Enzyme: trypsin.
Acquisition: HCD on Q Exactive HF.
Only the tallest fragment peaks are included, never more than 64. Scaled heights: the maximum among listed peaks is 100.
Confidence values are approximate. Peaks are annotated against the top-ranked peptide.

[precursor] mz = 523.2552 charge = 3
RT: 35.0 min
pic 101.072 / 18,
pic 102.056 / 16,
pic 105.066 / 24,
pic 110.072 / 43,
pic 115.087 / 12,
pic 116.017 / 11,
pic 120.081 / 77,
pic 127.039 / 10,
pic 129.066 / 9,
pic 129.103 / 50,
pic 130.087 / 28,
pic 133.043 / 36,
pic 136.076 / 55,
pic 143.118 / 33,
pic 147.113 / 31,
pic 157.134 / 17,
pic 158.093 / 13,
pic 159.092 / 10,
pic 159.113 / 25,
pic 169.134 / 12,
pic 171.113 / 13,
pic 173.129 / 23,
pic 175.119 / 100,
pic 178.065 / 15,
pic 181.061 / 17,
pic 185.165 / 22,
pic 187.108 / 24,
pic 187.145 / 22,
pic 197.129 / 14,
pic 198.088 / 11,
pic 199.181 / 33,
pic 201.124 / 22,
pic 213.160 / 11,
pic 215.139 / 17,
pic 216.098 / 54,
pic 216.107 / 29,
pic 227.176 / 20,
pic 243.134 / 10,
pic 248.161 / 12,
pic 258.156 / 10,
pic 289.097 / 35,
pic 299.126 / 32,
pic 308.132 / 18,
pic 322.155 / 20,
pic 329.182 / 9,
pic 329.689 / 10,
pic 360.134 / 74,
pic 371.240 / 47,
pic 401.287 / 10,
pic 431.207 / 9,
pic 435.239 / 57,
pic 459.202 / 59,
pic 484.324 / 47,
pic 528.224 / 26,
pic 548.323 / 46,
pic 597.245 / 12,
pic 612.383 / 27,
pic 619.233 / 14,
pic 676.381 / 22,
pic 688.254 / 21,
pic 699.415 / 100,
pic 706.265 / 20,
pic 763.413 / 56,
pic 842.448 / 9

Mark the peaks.
101.07 → Q immonium
133.04 → a1
158.09 → y1-17
175.12 → y1
258.16 → y2-64
289.10 → b2
322.16 → y2
329.18 → internal-SQI
360.13 → b3
371.24 → y3-64
431.21 → a4
435.24 → y3
459.20 → b4
484.32 → y4-64
548.32 → y4
612.38 → y5-64
619.23 → b5
676.38 → y5
688.25 → b6-18
699.42 → y6-64
706.27 → b6
763.41 → y6

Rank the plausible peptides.
C[Carbamidomethyl]QAVC[Carbamidomethyl]SVSQIIM[Oxidation]R
ID confidence: 0.99